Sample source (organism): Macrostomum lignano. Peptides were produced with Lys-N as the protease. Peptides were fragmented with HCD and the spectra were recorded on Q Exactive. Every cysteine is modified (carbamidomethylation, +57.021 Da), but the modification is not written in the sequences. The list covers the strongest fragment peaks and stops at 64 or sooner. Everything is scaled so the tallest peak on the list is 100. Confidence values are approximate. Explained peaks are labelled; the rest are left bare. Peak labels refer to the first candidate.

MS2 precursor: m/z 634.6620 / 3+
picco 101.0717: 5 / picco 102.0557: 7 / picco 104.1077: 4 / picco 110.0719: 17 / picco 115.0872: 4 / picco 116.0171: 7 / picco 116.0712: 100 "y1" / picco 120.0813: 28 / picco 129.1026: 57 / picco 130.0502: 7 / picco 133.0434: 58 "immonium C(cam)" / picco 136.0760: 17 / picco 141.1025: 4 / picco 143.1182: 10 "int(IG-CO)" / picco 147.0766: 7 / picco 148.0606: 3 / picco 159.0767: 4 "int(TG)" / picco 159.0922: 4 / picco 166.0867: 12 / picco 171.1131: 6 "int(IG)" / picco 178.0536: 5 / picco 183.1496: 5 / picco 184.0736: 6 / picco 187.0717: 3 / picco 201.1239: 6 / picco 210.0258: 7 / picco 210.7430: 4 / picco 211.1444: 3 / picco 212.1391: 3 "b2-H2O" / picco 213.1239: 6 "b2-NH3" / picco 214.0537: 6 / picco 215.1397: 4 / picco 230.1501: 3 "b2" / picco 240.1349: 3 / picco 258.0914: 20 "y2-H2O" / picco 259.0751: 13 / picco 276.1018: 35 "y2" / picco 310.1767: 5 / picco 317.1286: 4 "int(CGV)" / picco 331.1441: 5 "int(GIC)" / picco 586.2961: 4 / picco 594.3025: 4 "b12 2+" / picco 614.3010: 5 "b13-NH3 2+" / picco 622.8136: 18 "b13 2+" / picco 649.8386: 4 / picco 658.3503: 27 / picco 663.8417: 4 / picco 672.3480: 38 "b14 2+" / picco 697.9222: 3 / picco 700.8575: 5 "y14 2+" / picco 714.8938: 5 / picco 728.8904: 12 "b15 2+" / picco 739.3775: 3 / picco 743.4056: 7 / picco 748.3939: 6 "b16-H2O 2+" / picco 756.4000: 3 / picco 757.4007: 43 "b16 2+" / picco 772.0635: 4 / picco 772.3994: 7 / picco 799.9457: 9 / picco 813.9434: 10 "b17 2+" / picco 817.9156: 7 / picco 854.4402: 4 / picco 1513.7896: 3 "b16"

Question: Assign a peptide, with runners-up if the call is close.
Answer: KTTGNAGGRLACGVIGICP, confident, 99%

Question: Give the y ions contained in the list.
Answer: y1, y2 and y14.